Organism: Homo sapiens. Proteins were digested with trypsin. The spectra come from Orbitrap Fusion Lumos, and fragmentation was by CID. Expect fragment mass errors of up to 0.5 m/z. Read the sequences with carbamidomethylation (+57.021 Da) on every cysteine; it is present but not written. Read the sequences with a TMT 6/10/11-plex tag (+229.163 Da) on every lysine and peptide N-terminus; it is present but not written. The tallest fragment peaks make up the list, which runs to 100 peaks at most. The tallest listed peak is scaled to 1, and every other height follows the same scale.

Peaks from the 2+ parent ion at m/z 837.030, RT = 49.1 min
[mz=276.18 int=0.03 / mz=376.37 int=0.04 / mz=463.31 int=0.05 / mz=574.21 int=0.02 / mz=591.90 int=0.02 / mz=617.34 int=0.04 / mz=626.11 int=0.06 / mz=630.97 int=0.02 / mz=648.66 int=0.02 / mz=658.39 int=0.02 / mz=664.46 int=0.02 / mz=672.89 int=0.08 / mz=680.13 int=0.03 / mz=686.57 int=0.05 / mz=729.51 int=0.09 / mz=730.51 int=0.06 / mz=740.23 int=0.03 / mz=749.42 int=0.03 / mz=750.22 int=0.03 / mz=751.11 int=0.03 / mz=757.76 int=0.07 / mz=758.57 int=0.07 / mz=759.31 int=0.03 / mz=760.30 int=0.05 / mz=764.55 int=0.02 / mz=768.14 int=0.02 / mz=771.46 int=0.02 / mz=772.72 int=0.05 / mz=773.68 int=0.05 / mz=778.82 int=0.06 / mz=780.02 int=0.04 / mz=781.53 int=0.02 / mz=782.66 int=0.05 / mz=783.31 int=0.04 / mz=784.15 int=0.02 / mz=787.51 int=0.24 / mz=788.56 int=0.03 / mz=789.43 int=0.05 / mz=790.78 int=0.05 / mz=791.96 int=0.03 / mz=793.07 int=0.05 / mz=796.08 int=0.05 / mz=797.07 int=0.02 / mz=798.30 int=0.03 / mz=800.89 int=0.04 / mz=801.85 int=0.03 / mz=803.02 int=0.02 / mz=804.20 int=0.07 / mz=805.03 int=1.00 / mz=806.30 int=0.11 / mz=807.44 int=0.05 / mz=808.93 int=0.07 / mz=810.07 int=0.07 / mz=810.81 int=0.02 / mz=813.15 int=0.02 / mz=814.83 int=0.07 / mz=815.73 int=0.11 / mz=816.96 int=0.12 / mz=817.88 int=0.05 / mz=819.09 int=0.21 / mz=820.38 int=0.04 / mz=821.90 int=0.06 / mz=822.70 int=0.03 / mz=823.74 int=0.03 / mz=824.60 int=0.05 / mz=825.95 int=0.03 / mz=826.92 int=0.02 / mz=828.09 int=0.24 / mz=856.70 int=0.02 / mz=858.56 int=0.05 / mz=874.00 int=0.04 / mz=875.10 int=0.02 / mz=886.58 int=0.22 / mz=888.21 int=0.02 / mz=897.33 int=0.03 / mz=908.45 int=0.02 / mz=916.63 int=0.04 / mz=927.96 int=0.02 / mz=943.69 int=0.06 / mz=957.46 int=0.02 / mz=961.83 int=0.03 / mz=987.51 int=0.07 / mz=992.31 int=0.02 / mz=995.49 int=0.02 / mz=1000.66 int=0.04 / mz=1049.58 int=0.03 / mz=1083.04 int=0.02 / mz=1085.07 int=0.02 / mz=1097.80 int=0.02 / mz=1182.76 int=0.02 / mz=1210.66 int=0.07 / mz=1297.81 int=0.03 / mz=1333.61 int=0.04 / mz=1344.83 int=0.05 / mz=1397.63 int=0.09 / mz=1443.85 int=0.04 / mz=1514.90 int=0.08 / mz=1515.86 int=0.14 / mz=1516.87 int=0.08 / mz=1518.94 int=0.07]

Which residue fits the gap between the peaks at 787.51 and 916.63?
A residue mass of 129.04, that of glutamate (E), matches the observed gap of 129.12.

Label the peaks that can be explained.
mz,ion
376.37,y1+
463.31,y2+
672.89,y9++
686.57,b2+
729.51,a3+
787.51,y6+
788.56,y6+ iso1
828.09,precursor-H2O++
858.56,a4+
886.58,b4+
916.63,y7+
943.69,b5+
987.51,y8+
1097.80,b7+
1210.66,b8+
1297.81,b9+
1344.83,y9+

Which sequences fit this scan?
VKAEGPGLSK, probability 0.99

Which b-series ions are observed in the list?
b2, b4, b5, b7, b8 and b9.

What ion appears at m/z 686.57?
The identity of the m/z 686.57 peak is b2+: the first 2 residues (VK), charge 1+.

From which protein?
Filamin-B (FLNB, O75369), residues 848 to 857.